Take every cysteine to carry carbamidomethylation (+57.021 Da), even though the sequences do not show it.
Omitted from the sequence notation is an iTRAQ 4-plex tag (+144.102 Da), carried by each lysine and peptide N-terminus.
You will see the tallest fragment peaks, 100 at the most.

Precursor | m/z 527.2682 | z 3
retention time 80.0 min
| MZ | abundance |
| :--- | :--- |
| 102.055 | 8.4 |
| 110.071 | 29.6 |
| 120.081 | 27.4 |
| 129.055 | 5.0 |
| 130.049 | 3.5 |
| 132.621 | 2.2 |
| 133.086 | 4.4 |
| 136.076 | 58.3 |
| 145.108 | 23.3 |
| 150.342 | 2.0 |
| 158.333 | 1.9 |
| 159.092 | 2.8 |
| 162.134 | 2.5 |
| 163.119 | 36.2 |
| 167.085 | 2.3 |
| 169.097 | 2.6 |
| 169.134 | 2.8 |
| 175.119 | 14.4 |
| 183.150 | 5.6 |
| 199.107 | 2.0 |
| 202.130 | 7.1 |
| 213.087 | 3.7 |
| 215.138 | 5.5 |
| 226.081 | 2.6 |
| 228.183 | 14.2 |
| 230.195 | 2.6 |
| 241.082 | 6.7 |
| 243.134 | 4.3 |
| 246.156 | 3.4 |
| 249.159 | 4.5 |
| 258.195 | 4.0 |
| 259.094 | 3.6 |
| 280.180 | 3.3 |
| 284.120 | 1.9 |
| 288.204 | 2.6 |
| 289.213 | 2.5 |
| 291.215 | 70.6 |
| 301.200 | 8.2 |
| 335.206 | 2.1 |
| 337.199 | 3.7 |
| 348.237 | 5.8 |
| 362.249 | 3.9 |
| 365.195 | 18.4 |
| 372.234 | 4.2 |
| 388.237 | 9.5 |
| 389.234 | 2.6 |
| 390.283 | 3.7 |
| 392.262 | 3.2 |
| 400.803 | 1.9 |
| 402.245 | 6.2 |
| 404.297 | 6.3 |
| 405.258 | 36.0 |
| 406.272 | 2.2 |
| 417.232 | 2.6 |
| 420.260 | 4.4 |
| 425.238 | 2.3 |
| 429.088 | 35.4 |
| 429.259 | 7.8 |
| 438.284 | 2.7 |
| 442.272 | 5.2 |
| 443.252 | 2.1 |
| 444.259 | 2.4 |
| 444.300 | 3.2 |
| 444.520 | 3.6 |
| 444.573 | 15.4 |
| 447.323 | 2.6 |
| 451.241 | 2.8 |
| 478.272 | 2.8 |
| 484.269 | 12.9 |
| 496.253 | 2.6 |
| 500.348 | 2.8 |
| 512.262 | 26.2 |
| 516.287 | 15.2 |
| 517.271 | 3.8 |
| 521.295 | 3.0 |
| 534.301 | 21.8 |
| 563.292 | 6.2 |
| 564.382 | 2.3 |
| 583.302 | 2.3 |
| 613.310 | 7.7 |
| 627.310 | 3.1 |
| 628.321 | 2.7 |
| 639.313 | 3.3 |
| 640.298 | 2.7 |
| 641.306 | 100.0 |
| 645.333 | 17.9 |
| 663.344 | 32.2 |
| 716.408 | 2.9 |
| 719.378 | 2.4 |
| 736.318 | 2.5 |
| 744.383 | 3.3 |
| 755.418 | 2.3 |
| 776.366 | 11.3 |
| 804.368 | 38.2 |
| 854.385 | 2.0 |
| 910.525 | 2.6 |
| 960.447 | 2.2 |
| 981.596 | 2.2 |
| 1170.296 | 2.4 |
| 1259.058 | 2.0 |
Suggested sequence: GYFEYIEENK [99%]
Formula: C68[13C]6H106N14[15N]2O22
Error: +1.1 ppm
Protein match: Heterogeneous nuclear ribonucleoprotein U (HNRNPU, Q00839)
Location: 256-265
Taxon: Homo sapiens
Observed mass: 1578.783 Da
Order not fixed by the main ion series: none
Interpreted peaks: 641.306 is b4, 291.215 is y1, 136.076 is immonium Y, 804.368 is b5, 405.258 is y2, 663.344 is y4, 120.081 is immonium F, 512.262 is b3, 145.108 is tag ion, 534.301 is y3, 365.195 is b2, 645.333 is y4-18, 516.287 is y3-18, 484.269 is a3, 102.055 is immonium E, 613.310 is a4, 202.130 is b1, 241.082 is int(EE-18), 215.138 is int(IE-28), 243.134 is int(IE), 517.271 is y3-17, 337.199 is a2, 259.094 is int(EE)

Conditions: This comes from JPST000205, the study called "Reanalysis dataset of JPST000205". The origin of the sample is Homo sapiens. Experimental condition: strain: HCT116; material: cells; health: colorectal cancer; itraq mix: metastatic clone (116, 117) vs non-metastatic parent clone (114, 115). The protease here was trypsin. Recorded on LTQ Orbitrap Velos.